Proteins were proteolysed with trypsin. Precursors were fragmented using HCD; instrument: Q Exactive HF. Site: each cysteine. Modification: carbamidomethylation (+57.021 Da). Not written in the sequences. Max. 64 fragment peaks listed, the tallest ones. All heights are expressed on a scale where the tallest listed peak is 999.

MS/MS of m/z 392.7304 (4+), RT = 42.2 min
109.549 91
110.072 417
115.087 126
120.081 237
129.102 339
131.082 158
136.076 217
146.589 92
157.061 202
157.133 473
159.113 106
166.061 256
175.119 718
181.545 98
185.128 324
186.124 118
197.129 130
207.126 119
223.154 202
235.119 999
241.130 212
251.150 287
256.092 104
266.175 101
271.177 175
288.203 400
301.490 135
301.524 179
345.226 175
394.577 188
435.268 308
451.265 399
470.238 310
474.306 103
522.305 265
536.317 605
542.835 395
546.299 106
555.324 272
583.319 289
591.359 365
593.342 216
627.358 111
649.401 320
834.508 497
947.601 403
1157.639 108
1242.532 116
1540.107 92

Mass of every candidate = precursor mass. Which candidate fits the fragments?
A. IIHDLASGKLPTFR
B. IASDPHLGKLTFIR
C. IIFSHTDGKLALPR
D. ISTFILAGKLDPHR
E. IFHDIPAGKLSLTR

Best fit: B
Matched b and y ion counts: 1 for A, 12 for B, 2 for C, 1 for D and 1 for E.

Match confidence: very high, 99%
Labelled peaks:
imm. H	110.072
imm. F	120.081
a2	157.133
y1	175.119
b2	185.128
int GK	186.124
int PH-CO	207.126
int HL-CO	223.154
int PH	235.119
int HL	251.150
y2-NH3	271.177
y2	288.203
y10+++	394.577
y3	435.268
y8++	474.306
y4	536.317
y9++	542.835
y10++	591.359
y5	649.401
y7	834.508
y8	947.601